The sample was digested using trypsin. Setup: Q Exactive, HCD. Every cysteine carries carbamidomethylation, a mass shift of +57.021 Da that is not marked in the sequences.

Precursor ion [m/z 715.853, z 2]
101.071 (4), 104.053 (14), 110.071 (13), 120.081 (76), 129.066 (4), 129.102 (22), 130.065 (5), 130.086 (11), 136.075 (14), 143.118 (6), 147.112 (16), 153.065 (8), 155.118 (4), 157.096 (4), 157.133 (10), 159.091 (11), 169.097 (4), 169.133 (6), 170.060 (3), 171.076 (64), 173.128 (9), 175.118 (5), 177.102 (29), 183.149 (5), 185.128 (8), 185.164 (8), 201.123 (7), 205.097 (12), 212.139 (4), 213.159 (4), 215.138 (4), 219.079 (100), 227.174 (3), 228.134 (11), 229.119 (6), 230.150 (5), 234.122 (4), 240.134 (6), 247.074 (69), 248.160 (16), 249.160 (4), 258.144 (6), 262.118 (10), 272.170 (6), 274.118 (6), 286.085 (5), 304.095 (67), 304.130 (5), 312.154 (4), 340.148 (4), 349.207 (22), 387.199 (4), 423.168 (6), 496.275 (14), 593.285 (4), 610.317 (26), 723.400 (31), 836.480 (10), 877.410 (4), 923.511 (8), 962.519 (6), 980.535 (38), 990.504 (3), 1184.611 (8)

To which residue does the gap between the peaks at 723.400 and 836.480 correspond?
Gap: 113.080 | Match: leucine or isoleucine (L/I) | Residue mass: 113.084

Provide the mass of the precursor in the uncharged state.
Taking the proton mass 1.00728 off the m/z and then multiplying by 2 gives 1429.691 Da.

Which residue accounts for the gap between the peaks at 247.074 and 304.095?
Delta = 57.021; match: glycine (G) (residue mass 57.021).

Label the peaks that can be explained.
147.112 (y1) | 248.160 (y2) | 349.207 (y3) | 496.275 (y4) | 610.317 (y5) | 723.400 (y6) | 836.480 (y7) | 923.511 (y8) | 980.535 (y9) | 1184.611 (y11) | 247.074 (b2) | 304.095 (b3) | 129.102 (y1-H2O) | 130.086 (y1-NH3) | 230.150 (y2-H2O) | 593.285 (y5-NH3) | 962.519 (y9-H2O) | 286.085 (b3-H2O) | 219.079 (a2) | 173.128 (SI-CO internal) | 177.102 (GF-CO internal) | 201.123 (SI internal) | 205.097 (GF internal) | 227.174 (IL internal) | 228.134 (LN internal) | 234.122 (NF-CO internal) | 240.134 (GSI-H2O internal) | 258.144 (GSI internal) | 262.118 (NF internal) | 104.053 (M immonium) | 120.081 (F immonium)

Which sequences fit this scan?
DMGFGSILNFTTK
Confidence in the match: 99%

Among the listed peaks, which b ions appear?
b2 and b3.

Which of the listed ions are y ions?
y1, y2, y3, y4, y5, y6, y7, y8, y9 and y11.